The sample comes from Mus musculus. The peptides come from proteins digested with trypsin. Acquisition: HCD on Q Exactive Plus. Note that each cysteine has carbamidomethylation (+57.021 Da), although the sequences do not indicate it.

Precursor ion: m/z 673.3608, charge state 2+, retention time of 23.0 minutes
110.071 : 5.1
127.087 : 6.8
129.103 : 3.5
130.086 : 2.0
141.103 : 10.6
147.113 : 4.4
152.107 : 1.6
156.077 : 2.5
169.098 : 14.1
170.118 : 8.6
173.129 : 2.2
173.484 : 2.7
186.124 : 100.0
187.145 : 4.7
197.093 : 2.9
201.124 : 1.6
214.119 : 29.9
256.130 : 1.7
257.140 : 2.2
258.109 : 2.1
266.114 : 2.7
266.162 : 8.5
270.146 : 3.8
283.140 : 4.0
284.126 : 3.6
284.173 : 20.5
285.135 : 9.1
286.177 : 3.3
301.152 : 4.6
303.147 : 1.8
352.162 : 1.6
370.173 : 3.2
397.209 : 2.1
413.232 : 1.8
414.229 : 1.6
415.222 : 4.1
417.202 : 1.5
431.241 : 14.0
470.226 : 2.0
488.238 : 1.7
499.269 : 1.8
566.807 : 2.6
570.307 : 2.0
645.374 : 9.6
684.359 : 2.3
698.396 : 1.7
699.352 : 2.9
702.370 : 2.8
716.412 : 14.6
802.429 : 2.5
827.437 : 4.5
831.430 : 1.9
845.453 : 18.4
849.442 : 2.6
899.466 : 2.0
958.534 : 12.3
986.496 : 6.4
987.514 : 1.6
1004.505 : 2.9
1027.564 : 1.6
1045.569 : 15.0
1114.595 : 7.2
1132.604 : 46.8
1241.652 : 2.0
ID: NVSSLEAK(+86.04)FHK
Match probability: 0.90
Monoisotopic mass: 1344.7038 Da
Error: +2.4 ppm
Matched intensity: 79%
Cleavages seen: 9 of 10
Order not shown by the fragments: N1-V2
Fragment annotation: 110.07 immonium H | 129.10 y1-H2O | 130.09 y1-NH3 | 147.11 y1 | 173.13 SL-CO internal | 186.12 a2 | 197.09 b2-NH3 | 201.12 SL internal | 214.12 b2 | 257.14 FH-CO internal | 266.16 y2-H2O | 283.14 b3-H2O | 284.13 b3-NH3 | 284.17 y2 | 285.14 FH internal | 286.18 AK(+86.04) internal | 301.15 b3 | 370.17 b4-H2O | 397.21 EAK(+86.04)-H2O internal | 413.23 y3-H2O | 414.23 y6-H2O++ | 415.22 EAK(+86.04) internal | 417.20 SSLE internal | 431.24 y3 | 499.27 K(+86.04)FH internal | 566.81 y9++ | 570.31 AK(+86.04)FH internal | 645.37 y4 | 716.41 y5 | 827.44 y6-H2O | 845.45 y6 | 958.53 y7 | 1027.56 y8-H2O | 1045.57 y8 | 1114.60 y9-H2O | 1132.60 y9